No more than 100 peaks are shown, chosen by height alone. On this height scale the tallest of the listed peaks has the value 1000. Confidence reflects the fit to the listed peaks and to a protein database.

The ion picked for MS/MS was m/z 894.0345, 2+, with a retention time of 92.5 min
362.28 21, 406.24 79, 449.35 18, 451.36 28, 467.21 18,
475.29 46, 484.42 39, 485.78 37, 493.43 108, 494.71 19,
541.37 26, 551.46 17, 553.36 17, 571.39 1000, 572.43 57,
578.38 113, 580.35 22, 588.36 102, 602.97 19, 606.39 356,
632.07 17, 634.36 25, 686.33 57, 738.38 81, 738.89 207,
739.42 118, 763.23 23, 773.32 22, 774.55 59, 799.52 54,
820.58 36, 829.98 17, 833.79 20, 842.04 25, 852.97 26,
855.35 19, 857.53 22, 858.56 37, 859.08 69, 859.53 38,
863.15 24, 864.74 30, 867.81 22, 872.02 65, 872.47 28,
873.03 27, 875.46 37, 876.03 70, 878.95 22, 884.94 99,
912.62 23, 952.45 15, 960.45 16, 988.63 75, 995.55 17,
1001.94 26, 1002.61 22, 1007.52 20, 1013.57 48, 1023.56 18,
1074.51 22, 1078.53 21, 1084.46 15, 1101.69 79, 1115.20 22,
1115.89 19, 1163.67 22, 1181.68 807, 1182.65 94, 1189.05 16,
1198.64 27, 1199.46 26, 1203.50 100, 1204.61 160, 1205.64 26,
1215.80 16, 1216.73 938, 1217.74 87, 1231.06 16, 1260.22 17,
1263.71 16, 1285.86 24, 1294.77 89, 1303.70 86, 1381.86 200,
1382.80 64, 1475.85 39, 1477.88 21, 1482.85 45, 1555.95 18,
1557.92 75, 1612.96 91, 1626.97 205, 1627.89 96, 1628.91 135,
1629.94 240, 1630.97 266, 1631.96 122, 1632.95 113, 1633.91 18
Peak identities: 484.42 y4, 571.39 y5 +S, 686.33 y6 +D, 799.52 y7 +L, 912.62 y8 +L, 1013.57 y9 +T, 1181.68 y11 +PA, 1294.77 y12 +L, 1381.86 y13 +S, 406.24 b1 +[TMTpro]-T, 493.43 b2 +S, 606.39 b3 +L, 774.55 b5 +PA, 875.46 b6 +T, 988.63 b7 +L, 1101.69 b8 +L, 1216.73 b9 +D, 1303.70 b10 +S, 1612.96 b13 +PVL, 1163.67 y11-H2O, 475.29 b2-H2O, 588.36 b3-H2O, 857.53 b6-H2O, 1198.64 b9-H2O, 1285.86 b10-H2O, 578.38 a3, 884.94 precursor-H2O²⁺, 572.43 y5+i, 1182.65 y11+i, 1217.74 b9+i
Peptide candidates: {"[TMTpro]-TSLPATLLDSPVLR": "99%"}
Mods: a TMTpro tag on the N-terminus
Formula: C74[13C]7H140N18[15N]2O24
Precursor error: +1.1 ppm
Intensity explained: 59%
Cleavages seen: 10 of 13
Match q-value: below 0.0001
From protein: Siderophore synthetase superfamily, group A, Siderophore synthetase large component, acetyltransferase (KY5_5927, A0A291QHM7)
Protein's organism: Streptomyces formicae
Observed mass: 1786.054 Da
Residues whose order the peaks leave open: P4-A5, P11-L13

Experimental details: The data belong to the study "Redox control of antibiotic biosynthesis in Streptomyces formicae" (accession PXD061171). Sample: Streptomyces formicae. The peptides come from proteins digested with trypsin. Which instrument and fragmentation? Orbitrap Eclipse and CID. The fragment scans are low resolution (about ±0.5 m/z).